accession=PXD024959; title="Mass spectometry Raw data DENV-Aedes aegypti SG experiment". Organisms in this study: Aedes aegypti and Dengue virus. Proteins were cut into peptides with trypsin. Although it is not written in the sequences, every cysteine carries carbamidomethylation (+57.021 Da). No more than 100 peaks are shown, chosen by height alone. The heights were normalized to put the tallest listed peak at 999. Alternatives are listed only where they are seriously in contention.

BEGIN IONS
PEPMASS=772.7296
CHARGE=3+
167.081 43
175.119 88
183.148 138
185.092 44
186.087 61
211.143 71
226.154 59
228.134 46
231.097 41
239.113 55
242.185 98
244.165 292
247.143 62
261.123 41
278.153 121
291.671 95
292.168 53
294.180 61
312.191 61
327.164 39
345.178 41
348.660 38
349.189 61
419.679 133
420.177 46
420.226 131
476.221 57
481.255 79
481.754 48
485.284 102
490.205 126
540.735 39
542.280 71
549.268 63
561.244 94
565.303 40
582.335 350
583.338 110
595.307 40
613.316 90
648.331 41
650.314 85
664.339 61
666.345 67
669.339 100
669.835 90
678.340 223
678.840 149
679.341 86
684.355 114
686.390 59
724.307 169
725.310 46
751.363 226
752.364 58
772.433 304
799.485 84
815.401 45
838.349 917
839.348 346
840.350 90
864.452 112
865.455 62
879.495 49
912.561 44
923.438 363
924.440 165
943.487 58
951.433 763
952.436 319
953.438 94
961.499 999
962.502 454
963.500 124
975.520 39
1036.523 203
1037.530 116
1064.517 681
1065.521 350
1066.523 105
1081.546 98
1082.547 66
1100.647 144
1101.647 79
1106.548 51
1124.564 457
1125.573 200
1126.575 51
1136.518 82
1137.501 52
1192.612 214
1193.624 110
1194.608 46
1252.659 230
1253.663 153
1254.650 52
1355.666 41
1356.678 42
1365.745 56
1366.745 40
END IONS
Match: SRMDAYNIIKYPLTTEAAMK (prob. 99%)
Modifications: none | Formula: C102H166N26O31S2 | Monoisotopic mass: 2315.1654 Da | Intensity explained: 77% | Bond coverage: 15 of 19 | Protein's organism: Aedes aegypti | Order taken from the database: S1-D4, M19-K20
Annotated peaks: 278.153 (y2) | 349.189 (y3) | 420.226 (y4) | 549.268 (y5) | 650.314 (y6) | 751.363 (y7) | 864.452 (y8) | 961.499 (y9) | 481.255 (y9++) | 1124.564 (y10) | 1252.659 (y11) | 1365.745 (y12) | 490.205 (b4) | 561.244 (b5) | 724.307 (b6) | 838.349 (b7) | 419.679 (b7++) | 951.433 (b8) | 476.221 (b8++) | 1064.517 (b9) | 1192.612 (b10) | 1355.666 (b11) | 678.340 (b11++) | 261.123 (y2-NH3) | 943.487 (y9-H2O) | 1106.548 (y10-H2O) | 669.339 (b11-H2O++) | 923.438 (a8) | 1036.523 (a9) | 183.148 (internal PL-CO) | 211.143 (internal PL) | 228.134 (internal NI) | 231.097 (internal TE) | 242.185 (internal IK) | 294.180 (internal PLT-H2O) | 312.191 (internal PLT) | 542.280 (internal PLTTE) | 613.316 (internal PLTTEA) | 420.177 (b7++ isotope) | 481.754 (y9++ isotope) | 669.835 (b11-H2O++ isotope) | 678.840 (b11++ isotope) | 679.341 (b11++ 2nd isotope) | 725.310 (b6 isotope) | 752.364 (y7 isotope) | 839.348 (b7 isotope) | 840.350 (b7 2nd isotope) | 865.455 (y8 isotope) | 924.440 (a8 isotope) | 952.436 (b8 isotope) | 953.438 (b8 2nd isotope) | 962.502 (y9 isotope) | 963.500 (y9 2nd isotope) | 1037.530 (a9 isotope) | 1065.521 (b9 isotope) | 1066.523 (b9 2nd isotope) | 1125.573 (y10 isotope) | 1126.575 (y10 2nd isotope) | 1193.624 (b10 isotope) | 1253.663 (y11 isotope) | 1356.678 (b11 isotope) | 1366.745 (y12 isotope)